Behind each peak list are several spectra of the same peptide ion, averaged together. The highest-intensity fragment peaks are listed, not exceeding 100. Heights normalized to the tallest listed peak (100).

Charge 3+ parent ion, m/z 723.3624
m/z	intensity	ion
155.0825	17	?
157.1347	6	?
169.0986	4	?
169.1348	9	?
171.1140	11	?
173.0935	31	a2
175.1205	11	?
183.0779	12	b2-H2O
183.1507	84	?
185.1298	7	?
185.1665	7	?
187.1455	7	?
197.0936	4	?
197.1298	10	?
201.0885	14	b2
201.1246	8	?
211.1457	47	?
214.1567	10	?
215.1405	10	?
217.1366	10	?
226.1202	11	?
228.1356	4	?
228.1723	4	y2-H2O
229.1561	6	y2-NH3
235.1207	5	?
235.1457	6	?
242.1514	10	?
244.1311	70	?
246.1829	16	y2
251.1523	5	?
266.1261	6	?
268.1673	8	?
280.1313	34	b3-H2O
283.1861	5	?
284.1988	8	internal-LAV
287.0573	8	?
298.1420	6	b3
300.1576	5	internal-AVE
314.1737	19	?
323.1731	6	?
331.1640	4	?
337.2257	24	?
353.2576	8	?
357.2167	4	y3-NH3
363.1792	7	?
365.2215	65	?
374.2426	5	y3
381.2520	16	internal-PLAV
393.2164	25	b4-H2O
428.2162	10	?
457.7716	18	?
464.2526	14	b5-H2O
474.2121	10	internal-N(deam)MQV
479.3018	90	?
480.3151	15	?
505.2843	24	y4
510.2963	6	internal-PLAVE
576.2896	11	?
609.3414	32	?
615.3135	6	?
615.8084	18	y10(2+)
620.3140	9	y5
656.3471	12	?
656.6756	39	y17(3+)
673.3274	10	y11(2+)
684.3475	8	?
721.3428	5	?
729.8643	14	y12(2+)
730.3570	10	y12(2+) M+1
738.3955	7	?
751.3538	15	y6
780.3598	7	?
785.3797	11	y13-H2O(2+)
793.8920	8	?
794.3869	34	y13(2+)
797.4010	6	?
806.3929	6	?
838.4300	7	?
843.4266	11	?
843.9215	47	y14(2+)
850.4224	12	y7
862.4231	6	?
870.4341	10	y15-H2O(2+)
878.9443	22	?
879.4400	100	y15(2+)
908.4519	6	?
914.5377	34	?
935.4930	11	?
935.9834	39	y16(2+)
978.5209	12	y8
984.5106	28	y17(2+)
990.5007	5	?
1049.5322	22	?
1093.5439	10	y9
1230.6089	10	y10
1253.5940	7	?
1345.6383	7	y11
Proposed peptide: EAPLAVELDHDKVMN(deam)MQVK [0.99]
PTMs: deamidation on N15 | Molecular formula: C93H154N24O31S2 | Calculated mass: 2167.0653 Da | Explained intensity: 43% | Cleavages seen: 16 of 18

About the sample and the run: The sample was taken from Escherichia coli. Fragmentation used: HCD.